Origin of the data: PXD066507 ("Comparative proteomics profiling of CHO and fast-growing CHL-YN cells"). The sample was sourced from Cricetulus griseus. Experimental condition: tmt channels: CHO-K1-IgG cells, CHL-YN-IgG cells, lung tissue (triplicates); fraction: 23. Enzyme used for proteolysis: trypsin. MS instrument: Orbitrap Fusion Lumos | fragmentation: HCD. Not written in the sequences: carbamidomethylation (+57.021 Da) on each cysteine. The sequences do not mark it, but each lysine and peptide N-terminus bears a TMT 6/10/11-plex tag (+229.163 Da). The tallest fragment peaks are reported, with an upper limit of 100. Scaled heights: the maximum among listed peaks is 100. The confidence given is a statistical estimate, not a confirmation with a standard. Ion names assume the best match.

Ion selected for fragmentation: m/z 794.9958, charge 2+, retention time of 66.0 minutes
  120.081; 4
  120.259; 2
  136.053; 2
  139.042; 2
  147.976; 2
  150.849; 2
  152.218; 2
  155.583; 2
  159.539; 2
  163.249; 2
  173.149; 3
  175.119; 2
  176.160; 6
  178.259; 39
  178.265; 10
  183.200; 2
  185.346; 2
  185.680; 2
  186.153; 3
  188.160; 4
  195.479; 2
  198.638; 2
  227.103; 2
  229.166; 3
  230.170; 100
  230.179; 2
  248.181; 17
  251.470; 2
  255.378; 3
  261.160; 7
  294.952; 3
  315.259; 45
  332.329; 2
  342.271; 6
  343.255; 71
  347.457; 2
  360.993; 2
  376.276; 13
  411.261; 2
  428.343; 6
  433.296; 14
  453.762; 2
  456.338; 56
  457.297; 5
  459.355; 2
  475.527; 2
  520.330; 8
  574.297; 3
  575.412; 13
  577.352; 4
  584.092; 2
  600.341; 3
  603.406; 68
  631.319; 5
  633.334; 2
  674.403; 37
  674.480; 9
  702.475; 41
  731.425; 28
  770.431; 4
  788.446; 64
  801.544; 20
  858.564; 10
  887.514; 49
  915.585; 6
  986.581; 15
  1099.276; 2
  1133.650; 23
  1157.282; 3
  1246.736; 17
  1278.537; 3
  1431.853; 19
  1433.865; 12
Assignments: 120.081 Imm-F, 230.170 whole tag, 261.160 int(IF), 315.259 a1, 343.255 b1, 376.276 y1, 428.343 a2, 433.296 y2, 456.338 b2, 520.330 y3, 575.412 a3, 577.352 y4, 603.406 b3, 674.403 y5, 674.480 a4, 702.475 b4, 731.425 y6, 770.431 y7-H2O, 788.446 y7, 801.544 b5, 858.564 b6, 887.514 y8, 915.585 b7, 986.581 y9, 1133.650 y10, 1246.736 y11
Top candidate: IIFVVGGPGSGK 99%
Mods: only the fixed ones | Elemental formula: C69[13C]8H127N15[15N]2O18 | Explained intensity: 78% | Taxon: Cricetulus griseus | Precursor neutral mass: 1587.977 Da